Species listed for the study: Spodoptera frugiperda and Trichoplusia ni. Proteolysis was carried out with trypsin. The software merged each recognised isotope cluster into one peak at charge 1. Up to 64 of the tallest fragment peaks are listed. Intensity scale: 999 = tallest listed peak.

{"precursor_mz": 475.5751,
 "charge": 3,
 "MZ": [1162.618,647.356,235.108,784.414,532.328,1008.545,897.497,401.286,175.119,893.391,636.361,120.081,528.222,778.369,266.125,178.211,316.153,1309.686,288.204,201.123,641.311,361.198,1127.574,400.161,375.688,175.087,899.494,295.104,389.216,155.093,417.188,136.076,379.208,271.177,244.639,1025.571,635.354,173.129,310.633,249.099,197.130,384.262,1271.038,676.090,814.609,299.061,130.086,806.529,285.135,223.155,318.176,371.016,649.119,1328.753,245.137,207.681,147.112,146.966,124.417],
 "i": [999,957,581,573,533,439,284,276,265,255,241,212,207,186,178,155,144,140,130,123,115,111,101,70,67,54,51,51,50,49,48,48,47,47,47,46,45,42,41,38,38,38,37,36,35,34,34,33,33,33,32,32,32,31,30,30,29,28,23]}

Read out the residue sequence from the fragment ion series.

Converting the precursor at m/z 475.5751 (3+) to neutral mass gives 1423.703 Da.

Stepping through the y ions from the C-terminus, beginning from water plus a proton (19.018):
y1 175.119: +156.101 = R
y2 288.204: +113.085 = L/I
y3 401.286: +113.082 = L/I
y4 532.328: +131.042 = M
y5 647.356: +115.028 = D
y6 784.414: +137.058 = H
y7 897.497: +113.083 = L/I
y9 1162.618: +265.121 = possibly H + Q
y10 1309.686: +147.068 = F
The last y ion falls 115.02 short of MH+, which corresponds to D

Beginning at a proton (1.007), read the b ions from the N-terminus:
b 400.161: +399.154 = an unresolved gap
b 528.222: +128.061 = Q
b 641.311: +113.089 = L/I
b 778.369: +137.058 = H
b 893.391: +115.022 = D

Between the cleavages of b 400.161 and y 1162.618, by the precursor mass: 137.06 = H

The match is DFHQLHDMLIR (calculated mass 1423.703 Da). The masses do not tell L from I, so that choice is not read from the ladders.

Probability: 0.99
Interpreted peaks: y9 (1162.618); y5 (647.356); a2 (235.108); y6 (784.414); y4 (532.328); y7 (897.497); y3 (401.286); y1 (175.119); b7 (893.391); F immonium (120.081); b4 (528.222); b6 (778.369); HQ internal (266.125); y10 (1309.686); y2 (288.204); b5 (641.311); b3 (400.161); HQL internal (379.208); y2-NH3 (271.177); y3-NH3 (384.262); FH internal (285.135)